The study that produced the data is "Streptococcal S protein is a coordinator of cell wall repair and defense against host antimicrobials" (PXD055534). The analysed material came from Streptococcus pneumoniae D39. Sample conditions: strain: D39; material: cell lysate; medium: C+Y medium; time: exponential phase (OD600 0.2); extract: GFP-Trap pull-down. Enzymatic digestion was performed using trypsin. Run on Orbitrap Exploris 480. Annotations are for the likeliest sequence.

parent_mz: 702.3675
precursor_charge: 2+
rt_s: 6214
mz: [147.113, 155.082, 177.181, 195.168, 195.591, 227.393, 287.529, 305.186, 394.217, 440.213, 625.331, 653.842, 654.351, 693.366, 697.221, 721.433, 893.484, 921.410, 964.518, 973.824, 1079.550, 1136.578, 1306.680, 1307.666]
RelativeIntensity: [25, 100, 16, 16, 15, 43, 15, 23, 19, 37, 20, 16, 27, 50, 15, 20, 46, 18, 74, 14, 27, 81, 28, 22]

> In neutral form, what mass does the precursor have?
Mass (neutral) 1402.720 Da, computed as (m/z − 1.00728) × 2.

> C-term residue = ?
Lysine (K)

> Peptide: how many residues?
14 residues long.

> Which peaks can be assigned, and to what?
147.113 [y1] | 305.186 [y3] | 721.433 [y6] | 893.484 [y8] | 964.518 [y9] | 1079.550 [y10] | 1136.578 [y11] | 625.331 [y12^2+] | 1306.680 [y13] | 653.842 [y13^2+] | 155.082 [b2] | 440.213 [b5] | 693.366 [parent-H2O^2+]

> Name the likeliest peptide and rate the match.
  PGLGDAGDRLFGTK (0.99)